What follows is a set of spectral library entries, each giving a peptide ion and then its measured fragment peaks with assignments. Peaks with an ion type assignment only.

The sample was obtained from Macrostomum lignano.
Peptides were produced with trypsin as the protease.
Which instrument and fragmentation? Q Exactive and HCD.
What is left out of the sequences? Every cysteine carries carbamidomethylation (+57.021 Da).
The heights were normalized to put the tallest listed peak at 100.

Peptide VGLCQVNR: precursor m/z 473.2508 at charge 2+
• 175.119 100 = y1
• 676.319 99 = y5
• 129.102 96 = a2
• 846.422 82 = y7
• 289.161 58 = y2
• 516.289 57 = y4
• 388.229 47 = y3
• 133.043 40 = imm(C(cam))
• 789.407 34 = y6
• 157.097 33 = b2
• 338.665 29 = y5(2+)
How sure: 99%

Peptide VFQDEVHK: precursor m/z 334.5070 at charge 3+
• 120.081 100 = imm(F)
• 110.072 30 = imm(H)
• 284.172 16 = y2
• 129.102 14 = y1-H2O
• 266.161 11 = y2-H2O
• 627.311 10 = y5
• 147.113 9 = y1
• 130.086 9 = y1-NH3
• 219.149 9 = a2
• 369.674 7 = y6-NH3(2+)
• 738.343 6 = y6-NH3
• 237.135 5 = internal VH
• 383.241 5 = y3
• 276.134 4 = internal FQ
• 102.056 4 = imm(E)
• 247.640 4 = y4-H2O(2+)
• 481.205 3 = internal DEVH
• 369.183 3 = y6-H2O(2+)
• 101.071 3 = imm(Q)
• 227.067 3 = internal DE-H2O
• 512.283 3 = y4
• 755.369 2 = y6
• 366.177 2 = internal EVH
• 494.272 2 = y4-H2O
• 245.077 2 = internal DE
• 244.093 2 = internal QD
• 609.298 2 = y5-H2O
• 348.167 2 = internal EVH-H2O
• 391.161 2 = internal FQD
• 247.144 1 = b2
• 737.358 1 = y6-H2O
How sure: 99%

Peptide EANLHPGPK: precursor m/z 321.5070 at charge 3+
• 398.240 100 = y4
• 110.072 71 = imm(H)
• 301.187 36 = y3
• 244.166 36 = y2
• 129.102 34 = y1-H2O
• 183.076 22 = b2-H2O
• 226.155 15 = y2-H2O
• 147.113 14 = y1
• 268.153 13 = y5(2+)
• 199.624 12 = y4(2+)
• 535.299 10 = y5
• 130.086 10 = y1-NH3
• 102.056 10 = a1
• 297.119 9 = b3-H2O
• 365.193 8 = internal NLH
• 373.203 8 = y7-NH3(2+)
• 173.092 8 = a2
• 380.229 6 = y4-H2O
• 324.695 5 = y6(2+)
How sure: 99%

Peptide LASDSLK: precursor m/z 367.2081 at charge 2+
• 620.325 100 = y6
• 549.289 73 = y5
• 157.134 72 = a2
• 129.102 61 = y1-H2O
• 147.113 44 = y1
• 347.229 37 = y3
• 290.098 32 = internal SDS
• 185.129 25 = b2
• 130.086 22 = y1-NH3
• 272.088 22 = internal SDS-H2O
• 260.197 22 = y2
• 361.135 17 = internal ASDS
• 602.315 16 = y6-H2O
• 203.067 13 = internal SD
• 462.256 10 = y4
• 173.129 9 = internal SL-CO
• 446.226 8 = a5
• 456.209 8 = b5-H2O
• 159.076 6 = internal AS
• 531.279 5 = y5-H2O
• 201.124 5 = internal SL
• 274.104 5 = internal ASD
• 256.093 5 = internal ASD-H2O
• 242.187 4 = y2-H2O
• 254.150 4 = b3-H2O
• 474.220 3 = b5
• 183.113 3 = internal SL-H2O
• 403.182 3 = internal SDSL
• 244.166 3 = a3
• 329.219 3 = y3-H2O
How sure: 99%

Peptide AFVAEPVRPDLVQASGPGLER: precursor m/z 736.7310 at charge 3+
• 120.081 100 = imm(F)
• 191.118 70 = a2
• 219.113 56 = b2
• 845.966 33 = y16(2+)
• 318.181 23 = b3
• 243.134 19 = internal LE
• 175.119 18 = y1
• 946.004 17 = y18(2+)
• 715.375 17 = y7
• 185.165 11 = internal LV-CO
• 786.411 11 = y8
• 628.344 10 = y6
• 286.163 9 = y5(2+)
• 101.071 8 = imm(Q)
• 571.319 8 = y5
• 143.118 8 = internal VA-CO
• 155.081 7 = internal GP
• 995.534 7 = y19(2+)
• 215.139 7 = internal LE-CO
• 1126.618 7 = y11
• 171.113 7 = internal VA
• 910.487 7 = y17(2+)
• 201.087 6 = internal AE
• 565.306 6 = internal PVRPD
• 914.463 6 = y9
• 300.154 5 = internal VAE
• 213.160 5 = internal LV
• 102.055 5 = imm(E)
• 216.097 4 = internal ASG
• 389.217 4 = b4
• 326.170 4 = internal EPV
How sure: 99%